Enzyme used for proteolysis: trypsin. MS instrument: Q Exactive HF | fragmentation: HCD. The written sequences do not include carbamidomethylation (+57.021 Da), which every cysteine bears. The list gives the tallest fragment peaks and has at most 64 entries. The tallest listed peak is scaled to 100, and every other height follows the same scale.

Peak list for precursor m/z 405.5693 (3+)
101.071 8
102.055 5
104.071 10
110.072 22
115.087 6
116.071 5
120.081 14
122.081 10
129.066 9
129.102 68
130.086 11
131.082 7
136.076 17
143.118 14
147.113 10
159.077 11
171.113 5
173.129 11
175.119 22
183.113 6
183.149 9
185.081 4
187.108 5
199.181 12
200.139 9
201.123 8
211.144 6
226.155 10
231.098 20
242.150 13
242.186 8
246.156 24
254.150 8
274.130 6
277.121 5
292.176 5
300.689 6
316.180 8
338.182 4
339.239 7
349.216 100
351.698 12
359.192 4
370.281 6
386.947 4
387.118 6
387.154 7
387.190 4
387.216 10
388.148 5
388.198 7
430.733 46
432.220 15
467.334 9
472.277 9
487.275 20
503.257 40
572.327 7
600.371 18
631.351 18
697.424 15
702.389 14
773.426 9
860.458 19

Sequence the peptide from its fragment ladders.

In neutral form, the 3+ precursor at m/z 405.5693 has a mass of 1213.686 Da.

y ladder as read from the C-terminus, with water plus a proton (19.018) as the base:
y1 175.119: +156.101 = R
y2 246.156: +71.037 = A
y? 432.220: +186.064 = a mass that would fit W, or A + D, or E + G
y? 503.257: +71.037 = A
y? 631.351: +128.094 = K
y? 702.389: +71.038 = A
y? 773.426: +71.037 = A
y? 860.458: +87.032 = S
What remains between the final y ion and the whole peptide (MH+)? 354.24 = an unread stretch

For the b series, read from the N-terminus and start from a proton (1.007):
b? 129.066: +128.059 = a mass that would fit Q, or A + G
b? 242.150: +113.084 = L/I

From b 242.150, y 860.458 and the neutral mass: 113.09 = L/I

What the steps support is [128.059 Da]LLSAAKA[186.064 Da]AR; they leave the rest open. Any L could be I.

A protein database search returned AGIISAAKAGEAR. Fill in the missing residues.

AG weighs 128.059, for the gap of 128.059.
GE weighs 186.064, for the gap of 186.064.
Total: 1213.678 Da calculated, 1213.686 Da from the precursor.

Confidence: very high
Assigned peaks: y9(2+) = 430.733, y5 = 503.257, y2 = 246.156, y1 = 175.119, y10(2+) = 487.275, y9 = 860.458, y6 = 631.351, y4 = 432.220, y7 = 702.389, b3 = 242.150, y7(2+) = 351.698, y8(2+) = 387.216, b2 = 129.066, y8 = 773.426, y6(2+) = 316.180, a2 = 101.071, y12(2+) = 572.327, immonium E = 102.055